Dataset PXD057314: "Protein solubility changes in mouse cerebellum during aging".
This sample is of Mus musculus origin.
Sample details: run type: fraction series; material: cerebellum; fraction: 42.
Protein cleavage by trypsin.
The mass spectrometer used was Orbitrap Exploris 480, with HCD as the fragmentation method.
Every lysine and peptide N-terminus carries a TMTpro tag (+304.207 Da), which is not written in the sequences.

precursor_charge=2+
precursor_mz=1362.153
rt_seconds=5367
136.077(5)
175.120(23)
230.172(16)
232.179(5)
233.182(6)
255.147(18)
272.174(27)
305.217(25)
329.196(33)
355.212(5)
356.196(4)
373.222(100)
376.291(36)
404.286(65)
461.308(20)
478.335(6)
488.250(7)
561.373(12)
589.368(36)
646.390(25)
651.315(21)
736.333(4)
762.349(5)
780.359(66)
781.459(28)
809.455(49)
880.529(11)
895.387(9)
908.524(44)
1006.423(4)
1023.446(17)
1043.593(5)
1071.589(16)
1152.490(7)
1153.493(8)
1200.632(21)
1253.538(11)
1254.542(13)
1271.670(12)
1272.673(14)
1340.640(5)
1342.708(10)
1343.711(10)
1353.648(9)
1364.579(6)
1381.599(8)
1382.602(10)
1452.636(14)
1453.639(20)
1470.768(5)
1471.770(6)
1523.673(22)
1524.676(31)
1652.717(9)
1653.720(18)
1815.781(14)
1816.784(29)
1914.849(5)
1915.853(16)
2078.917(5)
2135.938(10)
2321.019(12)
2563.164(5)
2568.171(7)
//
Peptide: VGQGYVYEAAQTEQDEYDTPR - firm
Modifications: only the fixed ones; Calculated mass: 2722.2683 Da; Intensity explained: 88%; Cleavages seen: 20 of 20; Source protein: Breast cancer anti-estrogen resistance protein 1 (Bcar1, Q61140); Protein's organism: Mus musculus; Measured neutral mass: 2722.291 Da; Order not fixed by the main ion series: none
Fragment assignments: imm Y 136.077, y1 175.120, y2-17 255.147, y2 272.174, whole tag 305.217, y3-18 355.212, y3-17 356.196, y3 373.222, a1 376.291, b1 404.286, b2 461.308, y4 488.250, a3 561.373, b3 589.368, b4 646.390, y5 651.315, y6 780.359, a5 781.459, b5 809.455, a6 880.529, y7 895.387, b6 908.524, y8-17 1006.423, y8 1023.446, a7 1043.593, b7 1071.589, y9 1152.490, y9 isotope 1153.493, b8 1200.632, y10 1253.538, y10 isotope 1254.542, b9 1271.670, b9 isotope 1272.673, b10 1342.708, b10 isotope 1343.711, precursor-17^2 1353.648, y11-17 1364.579, y11 1381.599, y11 isotope 1382.602, y12 1452.636, y12 isotope 1453.639, b11 1470.768, b11 isotope 1471.770, y13 1523.673, y13 isotope 1524.676, y14 1652.717, y14 isotope 1653.720, y15 1815.781, y15 isotope 1816.784, y16 1914.849